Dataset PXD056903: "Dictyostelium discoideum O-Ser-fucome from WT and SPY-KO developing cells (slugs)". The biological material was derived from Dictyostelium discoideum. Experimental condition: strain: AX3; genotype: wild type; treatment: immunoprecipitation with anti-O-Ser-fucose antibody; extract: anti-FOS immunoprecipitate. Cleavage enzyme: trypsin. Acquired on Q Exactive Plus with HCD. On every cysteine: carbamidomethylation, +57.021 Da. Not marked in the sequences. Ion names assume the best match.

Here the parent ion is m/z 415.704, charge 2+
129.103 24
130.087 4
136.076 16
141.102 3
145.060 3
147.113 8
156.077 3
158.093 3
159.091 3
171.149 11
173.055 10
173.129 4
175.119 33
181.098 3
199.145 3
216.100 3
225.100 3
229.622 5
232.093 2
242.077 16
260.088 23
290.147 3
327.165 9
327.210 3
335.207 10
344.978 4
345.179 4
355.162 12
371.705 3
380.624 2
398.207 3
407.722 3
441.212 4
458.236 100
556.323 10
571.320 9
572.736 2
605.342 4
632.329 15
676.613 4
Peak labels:
175.119  y1 +R
290.147  y2 +D
458.236  y4 +PA
229.622  y4++
571.320  y5 +I
173.055  b2 +DG
260.088  b3 +S
158.093  y1-NH3
441.212  y4-NH3
242.077  b3-H2O
355.162  b4-H2O
145.060  a2
232.093  a3
First choice: DGSIPADR, 95%
Modified residues: none; Formula: C33H55N11O14; Intensity explained: 58%; Cleavages seen: 5 of 7; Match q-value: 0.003; Protein: Tubulin alpha chain (tubA, P32255); Position in protein: 34-41; Observed mass: 829.393 Da; Stretches of unproven order: D1-G2, P5-A6